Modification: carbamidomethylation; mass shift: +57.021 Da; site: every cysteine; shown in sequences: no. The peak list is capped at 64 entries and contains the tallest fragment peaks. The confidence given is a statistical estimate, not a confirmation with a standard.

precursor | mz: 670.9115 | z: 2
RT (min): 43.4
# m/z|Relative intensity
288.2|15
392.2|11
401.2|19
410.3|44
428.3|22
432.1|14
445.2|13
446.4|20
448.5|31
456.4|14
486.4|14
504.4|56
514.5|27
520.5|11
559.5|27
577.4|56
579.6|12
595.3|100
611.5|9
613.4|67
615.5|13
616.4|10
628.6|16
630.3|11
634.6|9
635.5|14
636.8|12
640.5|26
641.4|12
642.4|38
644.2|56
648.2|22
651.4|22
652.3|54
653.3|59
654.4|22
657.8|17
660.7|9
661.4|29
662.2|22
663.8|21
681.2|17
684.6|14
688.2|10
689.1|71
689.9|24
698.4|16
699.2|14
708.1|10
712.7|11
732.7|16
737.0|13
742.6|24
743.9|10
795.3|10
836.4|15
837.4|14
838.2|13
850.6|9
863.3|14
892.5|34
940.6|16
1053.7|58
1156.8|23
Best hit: AIVDSIVELLIR (almost certain, 99%)
Molecular formula: C61H109N15O18
Mass error: +0.7 ppm
Intensity explained: 16%
Backbone bonds with an ion: 8 of 11
Measured neutral mass: 1339.808 Da
Order taken from the database: V3-S5, I11-R12
Assigned peaks: 288.2 = y2, 401.2 = y3, 428.3 = y7^2+, 486.4 = b5, 514.5 = y4, 635.5 = y11^2+, 698.4 = b7, 742.6 = y6, 940.6 = b9, 1053.7 = b10, 1156.8 = y10

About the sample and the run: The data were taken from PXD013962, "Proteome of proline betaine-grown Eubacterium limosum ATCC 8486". The sample originates from Eubacterium limosum. Sample details: strain: ATCC 8486; material: cells; medium: defined medium with 50 mM proline betaine; treatment: growth substrate proline betaine. Proteolysis: trypsin. MS used: Orbitrap Fusion. Fragments were measured at unit resolution, so match them within 0.5 m/z.